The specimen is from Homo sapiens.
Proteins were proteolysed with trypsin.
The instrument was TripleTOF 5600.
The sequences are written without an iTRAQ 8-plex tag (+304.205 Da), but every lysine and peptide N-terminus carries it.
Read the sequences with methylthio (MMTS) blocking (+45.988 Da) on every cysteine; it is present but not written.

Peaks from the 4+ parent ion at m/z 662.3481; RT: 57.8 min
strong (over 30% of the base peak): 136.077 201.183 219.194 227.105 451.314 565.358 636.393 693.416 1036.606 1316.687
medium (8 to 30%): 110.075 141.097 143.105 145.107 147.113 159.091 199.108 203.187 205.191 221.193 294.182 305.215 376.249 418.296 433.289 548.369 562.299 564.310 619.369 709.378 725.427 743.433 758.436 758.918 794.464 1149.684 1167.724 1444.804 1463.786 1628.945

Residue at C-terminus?
Lysine, symbol K.

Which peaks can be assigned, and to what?
* 136.08 = imm Y
* 418.30 = b1
* 451.31 = y1
* 565.36 = y2
* 619.37 = y3-NH3
* 636.39 = y3
* 693.42 = y4
* 725.43 = b4-H2O
* 743.43 = b4
* 794.46 = y5
* 1036.61 = b7-H2O
* 1149.68 = b8-H2O
* 1316.69 = b9
* 1463.79 = b10

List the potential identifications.
ITHSPLTICFPEYTGANK [99%]

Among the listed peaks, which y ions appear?
y1, y2, y3, y4 and y5.

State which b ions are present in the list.
b1, b4, b9 and b10.

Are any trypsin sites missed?
No missed sites.